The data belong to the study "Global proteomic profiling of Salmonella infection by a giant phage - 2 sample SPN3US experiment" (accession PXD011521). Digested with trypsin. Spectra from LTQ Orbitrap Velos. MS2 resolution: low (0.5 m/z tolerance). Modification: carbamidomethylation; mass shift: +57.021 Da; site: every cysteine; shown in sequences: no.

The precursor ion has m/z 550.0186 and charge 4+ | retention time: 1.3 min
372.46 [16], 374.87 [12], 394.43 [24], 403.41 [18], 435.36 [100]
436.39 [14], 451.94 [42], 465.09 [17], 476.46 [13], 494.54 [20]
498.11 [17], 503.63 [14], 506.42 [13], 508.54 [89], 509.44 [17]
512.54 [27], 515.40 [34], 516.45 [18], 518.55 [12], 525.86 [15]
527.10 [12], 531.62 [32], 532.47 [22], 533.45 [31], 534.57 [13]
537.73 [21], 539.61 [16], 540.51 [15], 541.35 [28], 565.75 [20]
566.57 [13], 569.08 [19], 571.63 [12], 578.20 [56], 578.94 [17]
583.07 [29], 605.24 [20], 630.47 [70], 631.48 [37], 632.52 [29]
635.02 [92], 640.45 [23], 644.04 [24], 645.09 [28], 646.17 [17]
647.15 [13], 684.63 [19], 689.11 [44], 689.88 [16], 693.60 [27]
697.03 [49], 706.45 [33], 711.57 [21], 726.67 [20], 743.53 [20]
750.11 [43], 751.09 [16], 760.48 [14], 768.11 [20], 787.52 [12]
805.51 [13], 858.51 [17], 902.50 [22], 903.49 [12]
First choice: DVHVPDIGSDEVEVTEVMVK 0.90
Mods: none
Calculated monoisotopic mass: 2196.0620 Da
Explained intensity: 11%
Observed mass: 2196.045 Da
Assigned peaks: 476.46 = y4, 605.24 = y5, 706.45 = y6, 805.51 = y7, 711.57 = y13²⁺, 768.11 = y14²⁺, 518.55 = b10²⁺, 697.03 = b13²⁺